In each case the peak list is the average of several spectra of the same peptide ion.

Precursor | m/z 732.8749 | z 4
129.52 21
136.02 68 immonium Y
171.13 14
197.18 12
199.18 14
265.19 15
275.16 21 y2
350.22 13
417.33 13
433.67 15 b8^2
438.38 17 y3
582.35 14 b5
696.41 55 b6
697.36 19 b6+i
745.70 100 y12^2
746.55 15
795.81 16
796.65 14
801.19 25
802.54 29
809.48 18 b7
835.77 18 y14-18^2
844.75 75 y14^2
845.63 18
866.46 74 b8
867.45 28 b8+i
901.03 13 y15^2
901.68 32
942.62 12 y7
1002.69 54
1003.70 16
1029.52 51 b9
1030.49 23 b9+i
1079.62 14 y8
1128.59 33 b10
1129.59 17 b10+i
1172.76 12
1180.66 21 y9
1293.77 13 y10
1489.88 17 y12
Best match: HEDAENIGYVIPTPVITHFIEDYKK
Estimated probability: 99%
Chemical formula: C135H202N32O41 | Calculated mass: 2927.4705 Da | Share of listed intensity explained: 69% | Backbone bonds with an ion: 14 of 24 | Order not fixed by the main ion series: H1-E5, P12-T13, P14-V15, F19-D22

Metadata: In terms of species, the sample is from Zea mays. Precursors were fragmented using HCD. Fragment masses are of low resolution, good to about 0.5 m/z.